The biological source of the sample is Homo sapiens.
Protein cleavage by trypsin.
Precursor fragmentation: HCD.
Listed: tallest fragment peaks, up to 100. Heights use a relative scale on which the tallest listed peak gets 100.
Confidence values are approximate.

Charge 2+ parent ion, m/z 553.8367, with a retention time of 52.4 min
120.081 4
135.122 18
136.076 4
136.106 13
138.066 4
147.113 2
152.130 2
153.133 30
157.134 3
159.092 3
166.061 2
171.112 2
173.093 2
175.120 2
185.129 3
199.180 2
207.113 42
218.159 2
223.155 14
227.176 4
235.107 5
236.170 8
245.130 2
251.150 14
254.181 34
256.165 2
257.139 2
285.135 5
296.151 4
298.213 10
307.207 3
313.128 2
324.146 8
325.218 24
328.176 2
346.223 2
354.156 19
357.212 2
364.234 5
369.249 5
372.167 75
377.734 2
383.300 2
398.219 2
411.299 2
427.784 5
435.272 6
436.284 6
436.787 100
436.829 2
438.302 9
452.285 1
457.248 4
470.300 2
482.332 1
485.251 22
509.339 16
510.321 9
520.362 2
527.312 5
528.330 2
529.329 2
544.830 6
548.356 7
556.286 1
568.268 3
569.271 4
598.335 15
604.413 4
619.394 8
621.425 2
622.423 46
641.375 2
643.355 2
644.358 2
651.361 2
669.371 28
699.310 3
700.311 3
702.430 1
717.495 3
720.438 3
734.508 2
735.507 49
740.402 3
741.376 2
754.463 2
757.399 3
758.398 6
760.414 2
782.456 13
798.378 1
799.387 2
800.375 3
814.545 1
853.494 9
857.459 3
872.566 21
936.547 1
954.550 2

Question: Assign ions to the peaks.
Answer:
- y1, 153.133
- y2, 254.181
- y3, 325.218
- y4, 438.302
- y5, 509.339
- y6, 622.423
- y7, 735.507
- y8, 872.566
- y8 2+, 436.787
- y9 2+, 510.321
- b2, 235.107
- b3, 372.167
- b4, 485.251
- b5, 598.335
- b6, 669.371
- b7, 782.456
- b8, 853.494
- b9, 954.550
- y1-H2O, 135.122
- y1-NH3, 136.106
- y2-H2O, 236.170
- y3-H2O, 307.207
- y6-H2O, 604.413
- y7-H2O, 717.495
- y8-H2O 2+, 427.784
- b3-H2O, 354.156
- b6-H2O, 651.361
- a2, 207.113
- a6, 641.375
- a7, 754.463
- precursor-H2O 2+, 544.830
- int LA-CO, 157.134
- int AT, 173.093
- int LA, 185.129
- int IL-CO, 199.180
- int HI-CO, 223.155
- int IL, 227.176
- int HI, 251.150
- int AIA, 256.165
- int FH-CO, 257.139
- int FH, 285.135
- int ILA, 298.213
- int AIAT, 357.212
- int HIL, 364.234
- int LAIA, 369.249
- int FHI, 398.219
- int ILAI, 411.299
- int HILA, 435.272
- F immonium, 120.081

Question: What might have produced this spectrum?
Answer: SFHILAIATK(+6.02)
Reliability: 99%

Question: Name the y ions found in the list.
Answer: y1, y2, y3, y4, y5, y6, y7, y8 and y9.

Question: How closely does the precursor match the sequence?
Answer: With a calculated m/z of 553.8368, the error comes to -0.2 ppm.

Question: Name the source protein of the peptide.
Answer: Nucleoporin SEH1 (SEH1L, Q96EE3), residues 234 to 243.